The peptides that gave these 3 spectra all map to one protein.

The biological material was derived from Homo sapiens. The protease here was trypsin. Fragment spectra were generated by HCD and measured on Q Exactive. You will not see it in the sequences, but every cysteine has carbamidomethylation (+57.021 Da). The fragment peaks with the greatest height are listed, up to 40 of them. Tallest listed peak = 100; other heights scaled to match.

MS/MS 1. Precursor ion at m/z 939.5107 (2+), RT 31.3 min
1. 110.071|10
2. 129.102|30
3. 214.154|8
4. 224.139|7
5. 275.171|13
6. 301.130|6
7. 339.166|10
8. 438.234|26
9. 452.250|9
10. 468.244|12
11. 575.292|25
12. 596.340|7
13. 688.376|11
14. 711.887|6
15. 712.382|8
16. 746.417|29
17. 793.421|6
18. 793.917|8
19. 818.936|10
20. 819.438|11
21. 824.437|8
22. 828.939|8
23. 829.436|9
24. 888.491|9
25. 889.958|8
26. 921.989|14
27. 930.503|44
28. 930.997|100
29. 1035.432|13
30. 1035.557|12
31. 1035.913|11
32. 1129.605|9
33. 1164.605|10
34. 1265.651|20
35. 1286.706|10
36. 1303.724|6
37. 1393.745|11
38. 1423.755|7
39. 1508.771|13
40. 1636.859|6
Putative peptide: QLKDKTEFSIIHYAGK
Certainty: firm
Explained peaks:
immonium H 110.071
y1-H2O 129.102
a2 214.154
b2-H2O 224.139
y3 275.171
int HY 301.130
y4 438.234
b4-NH3 468.244
y5 575.292
b5-NH3 596.340
y6 688.376
b12-H2O²⁺ 711.887
b12-NH3²⁺ 712.382
b13-H2O²⁺ 793.421
b13-NH3²⁺ 793.917
y14²⁺ 818.936
y14²⁺+i 819.438
b14-H2O²⁺ 828.939
b14-NH3²⁺ 829.436
y8 888.491
p-H2O²⁺ 930.503
p-NH3²⁺ 930.997
y9 1035.557
y10 1164.605
y11 1265.651
b11-NH3 1286.706
b11 1303.724
y12 1393.745
b12-NH3 1423.755
y13 1508.771
y14 1636.859

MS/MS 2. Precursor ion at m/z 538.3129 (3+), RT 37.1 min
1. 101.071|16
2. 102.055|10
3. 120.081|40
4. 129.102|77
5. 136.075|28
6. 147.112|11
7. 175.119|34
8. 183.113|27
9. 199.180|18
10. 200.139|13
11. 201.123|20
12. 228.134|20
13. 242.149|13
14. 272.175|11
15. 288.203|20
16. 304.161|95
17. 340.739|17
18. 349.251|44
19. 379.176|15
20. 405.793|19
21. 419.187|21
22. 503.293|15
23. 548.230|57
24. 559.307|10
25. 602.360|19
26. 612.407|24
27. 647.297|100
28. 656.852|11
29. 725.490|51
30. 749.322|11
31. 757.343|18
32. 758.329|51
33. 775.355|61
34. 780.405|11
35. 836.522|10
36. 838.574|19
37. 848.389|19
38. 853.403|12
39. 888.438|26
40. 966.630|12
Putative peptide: KLKEILLQVEDER
Certainty: firm
Explained peaks:
immonium Q 101.071
immonium E 102.055
y1 175.119
int QV-CO 200.139
int QV 228.134
int LQ 242.149
y2 304.161
y6-H2O²⁺ 379.176
y3 419.187
y4 548.230
b5 612.407
y5 647.297
b6 725.490
y6-H2O 757.343
y6-NH3 758.329
y6 775.355
b7 838.574
y7 888.438
b8 966.630

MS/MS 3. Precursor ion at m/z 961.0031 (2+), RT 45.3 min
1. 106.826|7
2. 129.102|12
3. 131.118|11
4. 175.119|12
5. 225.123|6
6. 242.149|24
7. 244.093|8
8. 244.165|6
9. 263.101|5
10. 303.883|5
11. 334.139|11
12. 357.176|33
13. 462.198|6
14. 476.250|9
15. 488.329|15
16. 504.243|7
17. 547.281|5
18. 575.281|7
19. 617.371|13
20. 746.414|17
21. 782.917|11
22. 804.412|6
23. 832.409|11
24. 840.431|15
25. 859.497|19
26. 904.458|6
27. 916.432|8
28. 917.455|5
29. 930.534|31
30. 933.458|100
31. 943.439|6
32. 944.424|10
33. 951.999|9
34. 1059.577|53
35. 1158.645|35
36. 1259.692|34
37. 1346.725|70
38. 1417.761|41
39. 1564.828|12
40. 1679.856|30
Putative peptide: LQDFASTVEALEEGKKR
Certainty: firm
Explained peaks:
y1 175.119
b2-NH3 225.123
b2 242.149
int QD 244.093
int DF 263.101
int DFA 334.139
b3 357.176
int QDFA 462.198
a4 476.250
y4 488.329
b4 504.243
b5 575.281
y5 617.371
y6 746.414
y14²⁺ 782.917
y15²⁺ 840.431
y7 859.497
y16²⁺ 904.458
y8 930.534
p-H2O²⁺ 951.999
y9 1059.577
y10 1158.645
y11 1259.692
y12 1346.725
y13 1417.761
y14 1564.828
y15 1679.856

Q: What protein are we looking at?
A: Myosin-11 (MYH11, P35749).